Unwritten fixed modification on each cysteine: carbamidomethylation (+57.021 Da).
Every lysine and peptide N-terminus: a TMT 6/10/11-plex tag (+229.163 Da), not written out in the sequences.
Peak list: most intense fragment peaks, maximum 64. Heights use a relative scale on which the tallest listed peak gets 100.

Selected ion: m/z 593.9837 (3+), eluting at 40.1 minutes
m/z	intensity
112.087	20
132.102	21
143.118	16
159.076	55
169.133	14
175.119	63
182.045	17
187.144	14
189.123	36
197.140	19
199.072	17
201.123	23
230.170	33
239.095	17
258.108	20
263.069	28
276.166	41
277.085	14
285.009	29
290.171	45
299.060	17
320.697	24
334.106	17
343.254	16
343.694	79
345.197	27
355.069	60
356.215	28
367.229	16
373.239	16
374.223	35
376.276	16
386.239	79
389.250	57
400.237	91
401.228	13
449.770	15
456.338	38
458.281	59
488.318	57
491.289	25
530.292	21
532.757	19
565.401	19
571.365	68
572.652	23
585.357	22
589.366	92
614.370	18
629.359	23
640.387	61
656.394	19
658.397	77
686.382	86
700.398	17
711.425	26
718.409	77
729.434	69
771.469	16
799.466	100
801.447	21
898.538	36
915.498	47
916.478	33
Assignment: DILSAADM(+15.99)ETVLTR (99%)
PTMs: oxidation on M8 | Elemental formula: C72[13C]4H131N18[15N]O27S | Explained intensity: 43% | Bonds covered: 12 of 13 | Species: Oceanidesulfovibrio marinus | Observed mass: 1778.929 Da | Order not fixed by the main ion series: A6-D7
Labelled peaks:
175.119	y1 +R
276.166	y2 +T
389.250	y3 +L
488.318	y4 +V
589.366	y5 +T
718.409	y6 +E
345.197	b1 +D
458.281	b2 +I
571.365	b3 +L
658.397	b4 +S
729.434	b5 +A
915.498	b7 +AD
700.398	y6-H2O
801.447	y7-CH4SO
916.478	y8-CH4SO
640.387	b4-H2O
711.425	b5-H2O
572.652	p-CH4SO+++
258.108	internal AAD
334.106	internal ADM(+15.99)
112.087	Imm-R-NH3
230.170	tag ion

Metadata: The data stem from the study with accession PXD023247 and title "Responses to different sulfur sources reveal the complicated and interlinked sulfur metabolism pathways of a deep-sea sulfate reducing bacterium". Sample source (organism): Oceanidesulfovibrio marinus. Recorded for this sample: run type: fraction series; strain: CS1; material: cells. The digesting enzyme was trypsin. The measurements used Q Exactive Plus as the mass spectrometer and HCD for fragmentation.